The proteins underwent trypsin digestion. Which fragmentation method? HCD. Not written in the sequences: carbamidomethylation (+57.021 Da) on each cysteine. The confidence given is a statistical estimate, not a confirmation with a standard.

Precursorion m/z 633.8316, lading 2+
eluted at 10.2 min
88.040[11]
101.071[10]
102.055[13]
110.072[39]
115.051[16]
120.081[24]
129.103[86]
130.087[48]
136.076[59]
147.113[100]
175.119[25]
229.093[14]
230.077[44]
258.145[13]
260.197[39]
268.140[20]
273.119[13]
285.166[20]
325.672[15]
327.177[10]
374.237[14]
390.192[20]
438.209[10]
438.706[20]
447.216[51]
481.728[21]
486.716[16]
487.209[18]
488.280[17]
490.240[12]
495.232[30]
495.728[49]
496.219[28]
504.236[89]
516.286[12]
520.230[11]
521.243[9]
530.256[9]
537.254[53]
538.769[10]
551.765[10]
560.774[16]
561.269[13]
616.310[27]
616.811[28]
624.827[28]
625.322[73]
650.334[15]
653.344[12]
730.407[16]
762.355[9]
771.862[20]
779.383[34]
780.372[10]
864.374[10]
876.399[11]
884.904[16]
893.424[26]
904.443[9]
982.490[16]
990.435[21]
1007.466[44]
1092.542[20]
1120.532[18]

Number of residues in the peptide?
10 residues.

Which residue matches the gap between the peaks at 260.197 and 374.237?
The interval measures 114.040 and matches asparagine (N), residue mass 114.043.

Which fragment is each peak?
88.040,imm(D)
101.071,a1
102.055,imm(E)
110.072,imm(H)
129.103,y1-H2O
130.087,y1-NH3
147.113,y1
229.093,internal-NN
260.197,y2
268.140,b2-NH3
285.166,b2
325.672,b5++
374.237,y3
390.192,b6++
438.209,b7-H2O++
438.706,b7-NH3++
447.216,b7++
488.280,y4
495.232,b8-H2O++
495.728,b8-NH3++
504.236,b8++
520.230,b4-NH3
537.254,b4
551.765,b9-H2O++
560.774,b9++
624.827,parent-H2O++
625.322,parent-NH3++
650.334,b5
730.407,y6
762.355,b6-NH3
779.383,b6
876.399,b7-NH3
893.424,b7
982.490,y8
990.435,b8-NH3
1007.466,b8
1120.532,b9

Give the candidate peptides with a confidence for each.
QRHDLENNLK
Confidence: confident, 99%

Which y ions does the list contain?
y1, y2, y3, y4, y6 and y8.

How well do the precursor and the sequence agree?
The error is +0.8 ppm, given a calculated m/z of 633.8311.